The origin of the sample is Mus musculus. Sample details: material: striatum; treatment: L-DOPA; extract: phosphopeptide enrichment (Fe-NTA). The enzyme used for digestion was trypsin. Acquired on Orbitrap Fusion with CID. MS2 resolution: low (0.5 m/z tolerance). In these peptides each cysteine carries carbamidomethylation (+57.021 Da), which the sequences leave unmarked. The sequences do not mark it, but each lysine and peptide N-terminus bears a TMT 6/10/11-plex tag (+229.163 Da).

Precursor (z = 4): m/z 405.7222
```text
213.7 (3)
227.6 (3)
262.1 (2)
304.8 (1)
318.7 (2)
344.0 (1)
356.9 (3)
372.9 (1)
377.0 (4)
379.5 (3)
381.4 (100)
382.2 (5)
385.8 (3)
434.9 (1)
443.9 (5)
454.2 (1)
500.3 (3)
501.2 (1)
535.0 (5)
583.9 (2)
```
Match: SHS(ph)LEAPGKR
Posterior probability: 0.95
Could also be: none in contention
Elemental formula: C61[13C]8H117N18[15N]2O22P | Precursor error: -0.1 ppm | Matched intensity: 80% | Cleavages seen: 4 of 9 | Source protein: Disks large-associated protein 3 (Dlgap3, Q6PFD5) | Organism: Mus musculus | Observed mass: 1618.860 Da | Residues whose order the peaks leave open: S1-H2, A6-R10
Fragment annotation:
  227.6 b2 2+
  379.5 y5 2+
  381.4 parent-H3PO4 4+
  443.9 y6 2+
  500.3 y7 2+
  535.0 y8-H3PO4 2+